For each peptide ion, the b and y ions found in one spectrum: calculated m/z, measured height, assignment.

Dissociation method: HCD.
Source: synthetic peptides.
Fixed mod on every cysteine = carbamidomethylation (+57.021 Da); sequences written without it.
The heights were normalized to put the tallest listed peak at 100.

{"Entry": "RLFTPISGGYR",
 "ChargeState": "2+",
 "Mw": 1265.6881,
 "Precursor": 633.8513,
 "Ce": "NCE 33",
 "Mz": [175.12, 270.19, 308.18, 338.18, 375.20, 417.26, 425.72, 452.23, 518.31, 539.26, 652.34, 728.45, 749.39, 815.48, 850.44, 872.50, 929.52, 997.51, 1092.58, 1110.59],
 "I": [95, 10, 5, 6, 10, 10, 6, 14, 40, 18, 8, 50, 98, 27, 41, 26, 70, 78, 43, 100],
 "label": ["y1", "b2", "b5++", "y2", "y7++", "b3", "y8++", "y4", "b4", "y5", "y6", "b6", "y7", "b7", "y8", "b8", "b9", "y9", "b10", "y10"]}

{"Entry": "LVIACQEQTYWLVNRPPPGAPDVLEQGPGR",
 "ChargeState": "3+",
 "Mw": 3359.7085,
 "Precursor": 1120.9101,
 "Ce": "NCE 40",
 "Mz": [175.12, 213.16, 326.24, 329.19, 386.21, 397.28, 514.27, 695.36, 743.89, 756.40, 855.47, 878.96, 928.49, 970.50, 985.03, 1067.55, 1078.07, 1138.59, 1159.61, 1210.13, 1274.16, 1292.66, 1338.68, 1389.71, 1402.71, 1486.76],
 "I": [21, 100, 24, 14, 16, 13, 32, 14, 9, 5, 76, 13, 11, 6, 19, 15, 18, 5, 17, 17, 21, 18, 13, 12, 7, 65],
 "label": ["y1", "b2", "b3", "y3", "y4", "b4", "y5", "y14++", "y15++", "y7", "y8", "y17++", "y18++", "y9", "y19++", "y10", "y20++", "y11", "y21++", "y22++", "y23++", "y13", "y24++", "y14", "y25++", "y15"]}

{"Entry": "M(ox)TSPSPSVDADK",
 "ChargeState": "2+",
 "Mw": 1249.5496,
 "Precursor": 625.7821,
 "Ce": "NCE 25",
 "Mz": [147.11, 249.09, 262.14, 333.18, 336.12, 366.18, 409.70, 433.18, 448.20, 458.22, 501.74, 520.21, 547.27, 634.30, 704.29, 731.36, 803.36, 818.39, 915.44, 918.39, 989.42, 1002.47, 1103.52],
 "I": [2, 79, 2, 3, 18, 2, 1, 1, 7, 9, 8, 4, 1, 1, 1, 18, 1, 7, 100, 1, 1, 35, 4],
 "label": ["y1", "b2", "y2", "y3", "b3", "y7++", "y8++", "b4", "y4", "y9++", "y10++", "b5", "y5", "y6", "b7", "y7", "b8", "y8", "y9", "b9", "b10", "y10", "y11"]}

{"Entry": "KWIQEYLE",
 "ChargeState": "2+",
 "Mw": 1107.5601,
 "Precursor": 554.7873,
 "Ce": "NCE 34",
 "Mz": [148.06, 261.14, 278.67, 315.18, 343.19, 424.21, 428.27, 553.25, 556.32, 681.31, 685.37, 848.43, 961.51],
 "I": [100, 46, 3, 4, 5, 2, 11, 1, 8, 1, 38, 28, 7],
 "label": ["y1", "y2", "b4++", "b2", "b5++", "y3", "b3", "y4", "b4", "y5", "b5", "b6", "b7"]}

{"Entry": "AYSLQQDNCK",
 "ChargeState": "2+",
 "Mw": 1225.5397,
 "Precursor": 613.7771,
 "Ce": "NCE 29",
 "Mz": [147.11, 235.11, 307.14, 322.14, 396.67, 421.19, 435.22, 453.21, 496.73, 536.21, 563.28, 578.26, 664.27, 792.33, 905.41, 992.45, 1155.51],
 "I": [7, 43, 12, 32, 8, 18, 3, 4, 5, 25, 1, 4, 40, 50, 30, 100, 1],
 "label": ["y1", "b2", "y2", "b3", "y6++", "y3", "b4", "y7++", "y8++", "y4", "b5", "y9++", "y5", "y6", "y7", "y8", "y9"]}

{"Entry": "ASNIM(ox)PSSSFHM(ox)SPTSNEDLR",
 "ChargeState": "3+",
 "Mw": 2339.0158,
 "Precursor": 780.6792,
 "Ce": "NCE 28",
 "Mz": [159.08, 175.12, 202.12, 273.12, 288.20, 386.20, 403.23, 466.23, 532.27, 533.24, 583.26, 630.29, 646.32, 651.79, 717.32, 725.33, 733.35, 768.84, 804.35, 804.36, 812.36, 847.86, 855.87, 891.39, 904.40, 904.88, 931.45, 969.40, 977.92, 1018.48, 1026.92, 1034.46, 1091.48, 1165.52, 1302.57, 1536.67],
 "I": [2, 2, 1, 20, 22, 18, 2, 1, 1, 17, 1, 1, 1, 3, 1, 1, 2, 3, 1, 1, 3, 1, 5, 1, 100, 94, 8, 3, 29, 7, 1, 5, 1, 3, 2, 1],
 "label": ["b2", "y1", "y3++", "b3", "y2", "b4", "y3", "y8++", "y4", "b5", "y10++", "b6", "y5", "y11++", "b7", "y12++", "y6", "y13++", "b15++", "b8", "y14++", "b16++", "y15++", "b9", "y16++", "b17++", "y8", "b18++", "y17++", "y9", "b19++", "y18++", "y19++", "y10", "y11", "y13"]}

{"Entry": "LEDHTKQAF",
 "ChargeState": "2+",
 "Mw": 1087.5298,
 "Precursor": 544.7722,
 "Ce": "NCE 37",
 "Mz": [166.09, 237.12, 243.13, 358.16, 362.68, 365.18, 366.20, 423.71, 426.71, 462.23, 488.23, 493.28, 495.22, 594.32, 596.27, 724.36, 731.38, 846.41, 852.42, 923.46, 975.45],
 "I": [100, 35, 33, 6, 4, 7, 14, 11, 11, 9, 6, 15, 16, 17, 24, 21, 10, 11, 9, 5, 5],
 "label": ["y1", "y2", "b2", "b3", "b6++", "y3", "y6++", "y7++", "b7++", "b8++", "y8++", "y4", "b4", "y5", "b5", "b6", "y6", "y7", "b7", "b8", "y8"]}

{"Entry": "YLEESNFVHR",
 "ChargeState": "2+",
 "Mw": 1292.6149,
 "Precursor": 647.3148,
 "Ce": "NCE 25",
 "Mz": [175.12, 277.15, 312.18, 380.20, 406.20, 411.25, 444.72, 509.24, 535.24, 558.31, 565.78, 622.27, 672.36, 736.31, 759.39, 883.38, 888.43, 982.45, 1017.47, 1119.51, 1130.56],
 "I": [18, 58, 24, 1, 18, 14, 4, 56, 9, 10, 38, 3, 17, 2, 39, 3, 42, 3, 100, 8, 6],
 "label": ["y1", "b2", "y2", "y6++", "b3", "y3", "y7++", "y8++", "b4", "y4", "y9++", "b5", "y5", "b6", "y6", "b7", "y7", "b8", "y8", "b9", "y9"]}

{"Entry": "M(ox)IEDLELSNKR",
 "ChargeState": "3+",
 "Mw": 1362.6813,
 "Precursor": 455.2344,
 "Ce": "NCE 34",
 "Mz": [175.12, 209.13, 252.65, 261.13, 303.21, 309.19, 373.71, 390.17, 417.26, 430.25, 487.77, 504.29, 505.20, 552.29, 608.83, 617.37, 618.28, 746.42, 859.50, 974.53, 1103.57],
 "I": [25, 2, 10, 5, 9, 17, 8, 4, 23, 12, 8, 100, 10, 8, 1, 67, 1, 33, 11, 7, 1],
 "label": ["y1", "y3++", "y4++", "b2", "y2", "y5++", "y6++", "b3", "y3", "y7++", "y8++", "y4", "b4", "y9++", "y10++", "y5", "b5", "y6", "y7", "y8", "y9"]}

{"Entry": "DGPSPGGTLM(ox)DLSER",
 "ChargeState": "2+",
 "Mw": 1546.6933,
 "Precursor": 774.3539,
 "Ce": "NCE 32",
 "Mz": [173.06, 175.12, 270.11, 304.16, 357.14, 391.19, 440.22, 454.19, 490.74, 504.28, 511.21, 519.25, 547.76, 568.24, 596.29, 619.30, 639.80, 669.28, 688.33, 716.84, 766.34, 782.37, 879.42, 980.47, 1037.49, 1044.43, 1094.51, 1157.51, 1191.57, 1278.60],
 "I": [1, 6, 11, 2, 10, 8, 1, 1, 1, 13, 1, 1, 1, 1, 100, 7, 3, 1, 7, 1, 8, 1, 6, 5, 8, 1, 14, 1, 42, 5],
 "label": ["b2", "y1", "b3", "y2", "b4", "y3", "y7++", "b5", "y8++", "y4", "b6", "y9++", "y10++", "b7", "y11++", "y5", "y12++", "b8", "y13++", "y14++", "y6", "b9", "y7", "y8", "y9", "b11", "y10", "b12", "y11", "y12"]}

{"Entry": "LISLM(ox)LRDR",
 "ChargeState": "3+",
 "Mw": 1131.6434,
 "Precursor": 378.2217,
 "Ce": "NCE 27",
 "Mz": [175.12, 223.63, 227.18, 280.17, 290.15, 314.21, 353.69, 410.23, 453.74, 510.29, 559.33, 706.37],
 "I": [9, 1, 5, 1, 1, 1, 1, 3, 100, 27, 1, 1],
 "label": ["y1", "y3++", "b2", "y4++", "y2", "b3", "y5++", "y6++", "y7++", "y8++", "y4", "y5"]}